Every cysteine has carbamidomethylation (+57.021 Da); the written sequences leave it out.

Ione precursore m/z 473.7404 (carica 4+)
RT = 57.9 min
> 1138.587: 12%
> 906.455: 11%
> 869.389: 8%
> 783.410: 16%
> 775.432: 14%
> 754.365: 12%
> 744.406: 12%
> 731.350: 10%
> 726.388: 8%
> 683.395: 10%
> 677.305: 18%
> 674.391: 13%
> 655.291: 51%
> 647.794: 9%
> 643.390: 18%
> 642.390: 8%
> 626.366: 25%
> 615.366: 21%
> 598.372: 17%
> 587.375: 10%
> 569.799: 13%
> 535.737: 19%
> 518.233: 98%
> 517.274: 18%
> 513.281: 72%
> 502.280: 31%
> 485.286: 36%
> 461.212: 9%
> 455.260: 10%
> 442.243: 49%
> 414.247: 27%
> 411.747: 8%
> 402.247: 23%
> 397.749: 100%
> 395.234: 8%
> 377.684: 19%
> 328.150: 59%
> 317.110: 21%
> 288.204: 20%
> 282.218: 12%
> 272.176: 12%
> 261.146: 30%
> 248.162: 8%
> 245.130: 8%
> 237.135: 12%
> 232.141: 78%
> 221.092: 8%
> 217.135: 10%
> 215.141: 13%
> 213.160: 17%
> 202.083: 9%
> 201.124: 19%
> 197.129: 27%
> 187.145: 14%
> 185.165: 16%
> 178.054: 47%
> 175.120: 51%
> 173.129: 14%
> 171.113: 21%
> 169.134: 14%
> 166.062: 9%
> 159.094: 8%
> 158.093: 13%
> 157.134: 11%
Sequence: RDGLALT(-h2o)LSNDVHGNDGR
ID confidence: 0.85
Explained intensity: 58%
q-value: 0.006
Measured neutral mass: 1890.932 Da
Labelled peaks:
| m/z | ion |
|---|---|
| 518.233 | y5 |
| 232.141 | y2 |
| 513.281 | b5 |
| 328.150 | y6++ |
| 175.120 | y1 |
| 655.291 | y6 |
| 442.243 | b4 |
| 485.286 | a5 |
| 197.129 | int(LT(-h2o)) |
| 414.247 | a4 |
| 626.366 | b6 |
| 317.110 | int(SND) |
| 171.113 | int(GL) |
| 377.684 | y7++ |
| 201.124 | int(LS) |
| 535.737 | y10++ |
| 598.372 | a6 |
| 169.134 | int(LT(-h2o)-CO) |
| 173.129 | int(LS-CO) |
| 569.799 | b11++ |
| 158.093 | y1-NH3 |
| 237.135 | int(VH) |
| 1138.587 | b11 |
| 754.365 | y7 |
| 455.260 | b9++ |
| 461.212 | y4 |
| 202.083 | int(SN) |
| 869.389 | y8 |
| 411.747 | b8++ |

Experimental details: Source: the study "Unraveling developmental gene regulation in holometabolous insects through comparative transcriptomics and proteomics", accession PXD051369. organism=Bombyx mori. Sample conditions: material: whole animal; time: pupa, day 3 post-pupation; stage: pupa. Protease for the digest: trypsin. Acquired on Orbitrap Exploris 480 with HCD.